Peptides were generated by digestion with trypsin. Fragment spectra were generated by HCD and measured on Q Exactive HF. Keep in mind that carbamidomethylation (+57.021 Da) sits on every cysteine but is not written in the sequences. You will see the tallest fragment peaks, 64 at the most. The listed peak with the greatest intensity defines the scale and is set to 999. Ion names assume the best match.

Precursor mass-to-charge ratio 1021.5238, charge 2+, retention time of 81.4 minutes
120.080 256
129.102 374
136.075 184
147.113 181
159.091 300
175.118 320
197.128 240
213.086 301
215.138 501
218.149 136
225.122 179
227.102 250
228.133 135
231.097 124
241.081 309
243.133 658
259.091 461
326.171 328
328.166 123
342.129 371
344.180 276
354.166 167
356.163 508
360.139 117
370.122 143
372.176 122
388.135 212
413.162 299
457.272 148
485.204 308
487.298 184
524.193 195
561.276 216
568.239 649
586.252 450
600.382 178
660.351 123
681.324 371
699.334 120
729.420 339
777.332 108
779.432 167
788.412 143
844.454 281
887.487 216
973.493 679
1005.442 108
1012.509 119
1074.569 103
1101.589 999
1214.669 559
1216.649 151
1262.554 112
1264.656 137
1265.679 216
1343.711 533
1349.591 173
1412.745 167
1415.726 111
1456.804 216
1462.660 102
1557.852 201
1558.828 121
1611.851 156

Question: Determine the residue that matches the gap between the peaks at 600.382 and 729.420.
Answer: The difference is 129.038, which corresponds to glutamate (E), residue mass 129.043.

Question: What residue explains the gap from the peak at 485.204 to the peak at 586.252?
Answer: A residue mass of 101.048, that of threonine (T), matches the observed gap of 101.048.

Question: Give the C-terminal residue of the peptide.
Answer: Arginine [R].

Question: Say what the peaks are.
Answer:
* 175.118 = y1
* 487.298 = y4
* 600.382 = y5
* 729.420 = y6
* 844.454 = y7
* 973.493 = y8
* 1101.589 = y9
* 1214.669 = y10
* 1343.711 = y11
* 1456.804 = y12
* 1557.852 = y13
* 779.432 = y13^2+
* 356.163 = b3
* 485.204 = b4
* 586.252 = b5
* 699.334 = b6
* 568.239 = b5-H2O
* 681.324 = b6-H2O
* 328.166 = a3
* 1012.509 = precursor-H2O^2+
* 197.128 = TL-H2O internal
* 213.086 = ET-H2O internal
* 215.138 = TL internal
* 231.097 = ET internal
* 326.171 = LET-H2O internal
* 344.180 = LET internal

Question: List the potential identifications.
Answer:
1. [Gln->pyro-Glu]-QMLETLELKEDEIAQLR 0.99
Probably mixed in: ELEEEFYTLVQVEDVAK, charge 2, m/z 1021.00; its peaks: y1 147.113, y2 218.149, b2 243.133, b3 372.176, y6 660.351, b6 777.332, y7 788.412